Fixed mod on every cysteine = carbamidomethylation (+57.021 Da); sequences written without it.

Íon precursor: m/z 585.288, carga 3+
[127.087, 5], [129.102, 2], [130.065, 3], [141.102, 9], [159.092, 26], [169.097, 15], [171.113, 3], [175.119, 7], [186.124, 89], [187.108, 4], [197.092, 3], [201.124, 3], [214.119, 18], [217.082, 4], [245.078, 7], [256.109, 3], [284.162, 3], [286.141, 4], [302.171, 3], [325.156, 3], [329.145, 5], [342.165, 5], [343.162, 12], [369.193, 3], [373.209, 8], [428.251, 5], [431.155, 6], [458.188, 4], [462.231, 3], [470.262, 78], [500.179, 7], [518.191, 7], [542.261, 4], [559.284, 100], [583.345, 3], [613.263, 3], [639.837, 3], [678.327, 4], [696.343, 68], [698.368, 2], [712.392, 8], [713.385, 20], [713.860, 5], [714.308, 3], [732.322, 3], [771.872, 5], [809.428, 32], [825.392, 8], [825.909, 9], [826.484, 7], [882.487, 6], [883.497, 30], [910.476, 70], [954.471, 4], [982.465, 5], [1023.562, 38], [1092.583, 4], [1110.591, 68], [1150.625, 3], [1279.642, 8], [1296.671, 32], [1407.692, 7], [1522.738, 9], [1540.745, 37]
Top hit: NVDEWSLTLHPASER
Match confidence: high, 99%
Chemical formula: C76H116N22O26 | Share of listed intensity explained: 72% | Bonds covered: 11 of 14 | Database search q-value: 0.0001 | Measured neutral mass: 1752.842 Da
Fragment annotation: 141.102 internal PA-CO, 159.092 W immonium, 169.097 internal PA, 175.119 y1+, 186.124 a2+, 197.092 b2-NH3+, 201.124 internal SL, 214.119 b2+, 217.082 internal SE, 245.078 internal DE, 284.162 internal SLT-H2O, 302.171 internal SLT, 329.145 b3+, 431.155 internal DEW, 458.188 b4+, 462.231 y4+, 518.191 internal DEWS, 542.261 y5-NH3+, 559.284 y5+, 639.837 y11-H2O++, 678.327 y6-H2O+, 696.343 y6+, 809.428 y7+, 910.476 y8+, 1023.562 y9+, 1092.583 y10-H2O+, 1110.591 y10+, 1279.642 y11-NH3+, 1296.671 y11+, 1407.692 y12-H2O+, 1522.738 y13-H2O+, 1540.745 y13+

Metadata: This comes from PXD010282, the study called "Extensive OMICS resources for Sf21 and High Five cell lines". Species in the dataset: Spodoptera frugiperda and Trichoplusia ni. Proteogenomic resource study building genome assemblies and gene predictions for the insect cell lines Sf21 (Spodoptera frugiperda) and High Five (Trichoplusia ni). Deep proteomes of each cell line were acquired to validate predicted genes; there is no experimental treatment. Experimental condition: strain: High Five; material: cells; extract: tryptic peptides, high pH reversed-phase prefractionated; method: MaxQuant Andromeda peak list, HCD FTMS. enzyme=trypsin. Multiply charged fragments may be listed at their singly charged m/z, since the data were charge-deconvoluted.